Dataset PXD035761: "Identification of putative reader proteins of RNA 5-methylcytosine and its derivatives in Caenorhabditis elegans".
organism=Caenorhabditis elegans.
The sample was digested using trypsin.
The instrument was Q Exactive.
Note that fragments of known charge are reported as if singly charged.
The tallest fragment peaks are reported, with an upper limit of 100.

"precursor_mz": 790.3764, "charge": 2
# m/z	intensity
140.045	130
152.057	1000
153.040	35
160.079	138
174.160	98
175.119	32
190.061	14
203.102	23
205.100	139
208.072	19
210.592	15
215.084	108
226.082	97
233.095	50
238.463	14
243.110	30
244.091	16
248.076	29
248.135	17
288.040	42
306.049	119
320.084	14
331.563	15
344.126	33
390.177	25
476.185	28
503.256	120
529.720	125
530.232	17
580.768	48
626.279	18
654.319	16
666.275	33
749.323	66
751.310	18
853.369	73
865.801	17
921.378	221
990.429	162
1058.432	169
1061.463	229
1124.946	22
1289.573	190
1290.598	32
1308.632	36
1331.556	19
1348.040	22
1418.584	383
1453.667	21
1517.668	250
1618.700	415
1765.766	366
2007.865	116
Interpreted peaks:
175.119: y1+
530.232: b4+
626.279: b5-NH3+
990.429: b8+
1061.463: b9+
Candidate: (+42.01)-MNELLAEM(+15.99)AAVSSR
Est. probability: 85%
Close rivals: another sequence or form (15%)
Formula: C64H110N18O24S2 | Mass error: +0.0 ppm | Matched intensity: 8% | Backbone bonds with an ion: 4 of 13 | Protein match: Spalt-like protein sem-4 (sem-4, G5EFF4) | Residues: 1-14 | Organism: Caenorhabditis elegans | Measured neutral mass: 1578.738 Da | Order not fixed by the main ion series: M1-L4, L5-M8, A10-S13